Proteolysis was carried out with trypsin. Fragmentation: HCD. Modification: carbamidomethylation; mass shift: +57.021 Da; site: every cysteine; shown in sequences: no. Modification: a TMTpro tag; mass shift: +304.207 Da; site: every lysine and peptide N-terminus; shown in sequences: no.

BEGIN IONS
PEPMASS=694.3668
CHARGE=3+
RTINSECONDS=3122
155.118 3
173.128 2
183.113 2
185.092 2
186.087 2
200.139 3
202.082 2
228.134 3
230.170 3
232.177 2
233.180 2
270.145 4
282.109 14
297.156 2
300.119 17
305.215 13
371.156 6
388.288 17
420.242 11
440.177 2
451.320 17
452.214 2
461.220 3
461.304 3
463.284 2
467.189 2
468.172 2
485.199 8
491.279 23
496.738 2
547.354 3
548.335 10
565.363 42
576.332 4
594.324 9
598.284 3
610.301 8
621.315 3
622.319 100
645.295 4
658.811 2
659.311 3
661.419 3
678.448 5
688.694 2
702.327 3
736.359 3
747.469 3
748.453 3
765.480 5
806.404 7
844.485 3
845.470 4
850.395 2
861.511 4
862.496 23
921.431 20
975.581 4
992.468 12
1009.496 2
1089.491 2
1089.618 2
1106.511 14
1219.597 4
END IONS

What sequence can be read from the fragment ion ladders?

The precursor at m/z 694.3668 with charge 3+ has a neutral mass of 2080.079 Da.

Beginning at water plus a proton (19.018), read the y ions from the C-terminus:
y1 451.320: +432.302 = K(+304.21)
y2 565.363: +114.043 = N
y3 678.448: +113.085 = L/I
y4 765.480: +87.032 = S
y5 862.496: +97.016 = N(-17.03)
y6 975.581: +113.085 = L/I
y7 1089.618: +114.037 = N
Whole peptide (MH+) minus the last y ion: 991.47 = unidentified residues

b-ion ladder, read starting at the N-terminus, from a single proton (1.007):
b1 420.242: +419.235 = D with the terminal +304.21
b2 491.279: +71.037 = A
b3 622.319: +131.040 = M
b5 806.404: +184.085 = possibly P + S (order not shown)
b6 921.431: +115.027 = D
b7 992.468: +71.037 = A
b8 1106.511: +114.043 = N
b9 1219.597: +113.086 = L/I

Together the steps give DAM[184.085 Da]DANLN[-17.0265]SLNK, with each open stretch written as its mass. Each L may be isoleucine.

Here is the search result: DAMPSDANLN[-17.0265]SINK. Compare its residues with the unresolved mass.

184.085: PS, 184.085 by calculation
Whole peptide: calculated 2080.076 Da, measured 2080.079.

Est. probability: 90%
What each peak is: internal-PS 185.09, internal-AN 186.09, internal-NL-CO 200.14, internal-NL 228.13, internal-PSD-H2O 282.11, internal-PSD 300.12, whole tag 305.22, internal-PSDA 371.16, b1 420.24, y1 451.32, a2 463.28, internal-PSDAN 485.20, b2 491.28, y2-H2O 547.35, y2-NH3 548.34, y2 565.36, a3 594.32, internal-PSDANL 598.28, b3 622.32, y3-NH3 661.42, y3 678.45, p-NH3+++ 688.69, y4-H2O 747.47, y4-NH3 748.45, y4 765.48, b5 806.40, y5-H2O 844.49, y5-NH3 845.47, y5 862.50, b6 921.43, y6 975.58, b7 992.47, b8-NH3 1089.49, y7 1089.62, b8 1106.51, b9 1219.60